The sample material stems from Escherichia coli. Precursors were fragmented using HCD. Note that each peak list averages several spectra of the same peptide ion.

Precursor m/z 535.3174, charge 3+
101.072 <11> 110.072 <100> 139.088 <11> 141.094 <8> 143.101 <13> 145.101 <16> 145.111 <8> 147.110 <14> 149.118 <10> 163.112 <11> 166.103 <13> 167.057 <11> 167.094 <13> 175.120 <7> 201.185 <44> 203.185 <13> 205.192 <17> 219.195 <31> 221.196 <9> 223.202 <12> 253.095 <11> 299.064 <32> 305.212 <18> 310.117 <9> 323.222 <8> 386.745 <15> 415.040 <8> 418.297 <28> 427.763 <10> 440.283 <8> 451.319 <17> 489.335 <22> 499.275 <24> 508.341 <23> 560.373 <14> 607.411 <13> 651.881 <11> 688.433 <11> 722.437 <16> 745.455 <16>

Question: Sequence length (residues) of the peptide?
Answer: A total of 10 residues.

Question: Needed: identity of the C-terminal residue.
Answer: Lysine, written K.

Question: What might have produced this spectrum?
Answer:
- (itraq8)-IAAQGHDVGK(itraq8), 0.99

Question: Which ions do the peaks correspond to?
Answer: 101.07 [imm(Q)]; 110.07 [imm(H)]; 253.10 [int HD]; 305.21 [tag ion]; 310.12 [int GHD]; 418.30 [b1]; 451.32 [y1]; 489.34 [b2]; 499.28 [b7^2]; 508.34 [y2]; 560.37 [b3]; 607.41 [y3]; 688.43 [b4]; 722.44 [y4]; 745.46 [b5]

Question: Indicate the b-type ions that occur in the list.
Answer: b1, b2, b3, b4, b5 and b7.